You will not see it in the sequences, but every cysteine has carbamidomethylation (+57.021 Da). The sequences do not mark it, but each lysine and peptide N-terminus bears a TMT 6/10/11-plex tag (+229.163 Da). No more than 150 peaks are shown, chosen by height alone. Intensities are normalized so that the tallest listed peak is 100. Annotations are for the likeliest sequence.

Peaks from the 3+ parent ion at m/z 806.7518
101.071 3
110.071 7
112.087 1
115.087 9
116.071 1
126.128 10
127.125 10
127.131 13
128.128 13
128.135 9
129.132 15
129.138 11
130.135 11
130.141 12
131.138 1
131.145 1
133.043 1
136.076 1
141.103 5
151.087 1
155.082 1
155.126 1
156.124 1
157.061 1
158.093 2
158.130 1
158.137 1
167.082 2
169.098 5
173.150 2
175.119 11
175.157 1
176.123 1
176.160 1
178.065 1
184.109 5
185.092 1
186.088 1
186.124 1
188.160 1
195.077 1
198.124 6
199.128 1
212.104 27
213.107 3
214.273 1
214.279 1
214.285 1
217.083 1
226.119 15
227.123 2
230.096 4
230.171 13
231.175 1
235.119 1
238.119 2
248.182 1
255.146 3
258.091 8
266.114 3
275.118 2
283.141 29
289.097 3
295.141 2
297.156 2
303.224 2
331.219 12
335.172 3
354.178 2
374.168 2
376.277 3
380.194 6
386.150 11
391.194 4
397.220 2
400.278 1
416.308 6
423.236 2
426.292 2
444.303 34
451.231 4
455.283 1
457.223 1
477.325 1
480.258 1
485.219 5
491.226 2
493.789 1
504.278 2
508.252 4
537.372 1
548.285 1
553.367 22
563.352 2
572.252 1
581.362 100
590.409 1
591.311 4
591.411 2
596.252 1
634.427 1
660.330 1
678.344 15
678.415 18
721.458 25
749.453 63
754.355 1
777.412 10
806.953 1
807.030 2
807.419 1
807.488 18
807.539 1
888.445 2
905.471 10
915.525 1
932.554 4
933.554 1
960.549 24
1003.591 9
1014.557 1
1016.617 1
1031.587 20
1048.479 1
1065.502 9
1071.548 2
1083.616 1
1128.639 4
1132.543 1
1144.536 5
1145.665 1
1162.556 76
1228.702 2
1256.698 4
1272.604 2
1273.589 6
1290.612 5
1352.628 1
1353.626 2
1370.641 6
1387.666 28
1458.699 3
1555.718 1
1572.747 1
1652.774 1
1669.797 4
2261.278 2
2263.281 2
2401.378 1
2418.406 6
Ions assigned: y1 (175.119), y3 (391.194), y4 (504.278), y5 (591.311), y6 (678.344), y7 (777.412), y8 (905.471), y9 (1065.502), y10 (1162.556), y11 (1290.612), y12 (1387.666), y13 (1458.699), y14 (1572.747), y15 (1669.797), b1 (331.219), b2 (444.303), b3 (581.362), b4 (678.415), b5 (749.453), b7 (960.549), b8 (1031.587), b9 (1128.639), b10 (1256.698), y1-NH3 (158.093), y3-NH3 (374.168), y6-H2O (660.330), y8-NH3 (888.445), y9-NH3 (1048.479), y10-H2O (1144.536), y11-H2O (1272.604), y11-NH3 (1273.589), y12-NH3 (1370.641), y14-NH3 (1555.718), y15-NH3 (1652.774), b2-H2O (426.292), b3-H2O (563.352), b8-NH3 (1014.557), a1 (303.224), a2 (416.308), a3 (553.367), a5 (721.458), a7 (932.554), a8 (1003.591), a10 (1228.702), int PA-CO (141.103), int PA (169.098), int PN-CO (184.109), int NA (186.088), int PQ-CO (198.124), int PN (212.104), int SE (217.083), int PQ (226.119), int PC-CO (230.096), int HP (235.119), int PC (258.091), int APN (283.141), int CQ (289.097), int APQ (297.156), int APNA (354.178), int PAPN (380.194), int QPC (386.150), int PAPNA (451.231), int PCQV (485.219), int PNAPQ (508.252), int PAPNAP (548.285), int PCQVS (572.252), Q immonium (101.071), H immonium (110.071), R-NH3 immonium (112.087), C(cam) immonium (133.043), tag ion (230.171), reporter (126.128), reporter (127.125), reporter (127.131), reporter (128.128), reporter (128.135), reporter (129.132), reporter (129.138), reporter (130.135), reporter (130.141), reporter (131.138), reporter (131.145), y1 isotope (176.123), int PQ-CO isotope (199.128), int PN isotope (213.107), int PQ isotope (227.123), tag ion isotope (231.175), a7 isotope (933.554)
Peptide: TLHPAPNAPQPCQVSSLSER - near certain
Chemical formula: C100[13C]4H169N30[15N]O33S | Calculated mass: 2417.2324 Da | Backbone bonds with an ion: 18 of 19 | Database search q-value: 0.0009 | From protein: 1-phosphatidylinositol 4,5-bisphosphate phosphodiesterase delta-3 (PLCD3, Q8N3E9) | Protein positions: 542-561 | Taxon: Homo sapiens | Measured neutral mass: 2417.234 Da | Residues the ladder does not order: S18-E19

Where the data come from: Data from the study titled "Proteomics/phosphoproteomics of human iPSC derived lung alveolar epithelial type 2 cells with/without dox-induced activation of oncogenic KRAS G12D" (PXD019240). Sample organism: Homo sapiens. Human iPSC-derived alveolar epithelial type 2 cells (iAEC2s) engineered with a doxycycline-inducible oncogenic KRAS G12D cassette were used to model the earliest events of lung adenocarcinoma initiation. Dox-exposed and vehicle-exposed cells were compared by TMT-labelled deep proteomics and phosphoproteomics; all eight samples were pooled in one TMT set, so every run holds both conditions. Sample details: strain: iPSC line with NKX2-1 GFP and SFTPC tdTomato reporters; material: iPSC-derived alveolar epithelial type 2 cells; genotype: doxycycline-inducible KRAS G12D in AAVS1; extract: whole proteome; tmt mix: doxycycline vs vehicle. Digested with trypsin. Instrument for these spectra: Q Exactive HF-X. Multiply charged fragments may be listed at their singly charged m/z, since the data were charge-deconvoluted.